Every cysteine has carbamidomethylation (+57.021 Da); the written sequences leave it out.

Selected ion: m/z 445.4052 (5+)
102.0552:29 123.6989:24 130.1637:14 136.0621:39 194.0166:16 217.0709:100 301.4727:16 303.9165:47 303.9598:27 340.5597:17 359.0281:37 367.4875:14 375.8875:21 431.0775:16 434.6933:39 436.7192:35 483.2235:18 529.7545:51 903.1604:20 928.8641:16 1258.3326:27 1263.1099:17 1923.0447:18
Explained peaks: {"y10++": 529.7545, "b8++": 434.6933, "y8++": 436.7192, "immonium E": 102.0552, "b9++": 483.2235}
Best match: KDEHESAAPAEGEGGSDRQPR
Estimated confidence: 60%
Not ruled out: nothing close

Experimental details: Organism of origin: Mus musculus. Sample conditions: genotype: wild type; health: healthy. Digested with trypsin. Note that the data were acquired on Q Exactive HF-X with HCD fragmentation.